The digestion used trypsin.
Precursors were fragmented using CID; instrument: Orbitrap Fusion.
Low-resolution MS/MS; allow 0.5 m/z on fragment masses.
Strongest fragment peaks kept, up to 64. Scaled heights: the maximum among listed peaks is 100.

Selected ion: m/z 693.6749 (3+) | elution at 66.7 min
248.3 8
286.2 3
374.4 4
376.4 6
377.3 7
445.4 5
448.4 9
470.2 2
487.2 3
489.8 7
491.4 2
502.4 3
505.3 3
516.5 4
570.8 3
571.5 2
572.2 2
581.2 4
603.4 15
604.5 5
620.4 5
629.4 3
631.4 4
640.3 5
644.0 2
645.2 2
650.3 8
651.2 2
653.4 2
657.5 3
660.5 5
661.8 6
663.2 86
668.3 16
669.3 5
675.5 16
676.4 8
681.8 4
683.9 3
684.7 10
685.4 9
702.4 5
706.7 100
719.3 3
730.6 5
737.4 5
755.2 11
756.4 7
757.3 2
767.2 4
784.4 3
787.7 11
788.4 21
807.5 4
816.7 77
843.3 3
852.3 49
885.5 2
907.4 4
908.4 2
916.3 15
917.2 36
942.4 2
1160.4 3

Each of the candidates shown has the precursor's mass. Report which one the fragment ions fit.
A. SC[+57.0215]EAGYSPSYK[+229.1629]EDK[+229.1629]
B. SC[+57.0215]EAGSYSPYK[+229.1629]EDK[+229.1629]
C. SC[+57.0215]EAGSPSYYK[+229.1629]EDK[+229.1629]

SC[+57.0215]EAGYSPSYK[+229.1629]EDK[+229.1629], candidate A.

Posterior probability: 0.99
Peak assignments: b2 248.3; y1 376.4; b3 377.3; b4 448.4; b5-H2O 487.2; y2 491.4; b5 505.3; y3-NH3 603.4; y3-NH3 isotope 604.5; y3 620.4; b6-H2O 650.3; b6-H2O isotope 651.2; y7²⁺ 663.2; b6 668.3; b6 isotope 669.3; y8²⁺ 706.7; b11²⁺ 730.6; b7-H2O 737.4; b7 755.2; b7 isotope 756.4; y9²⁺ 788.4; y10²⁺ 816.7; y11²⁺ or b8 852.3; y12²⁺ 916.3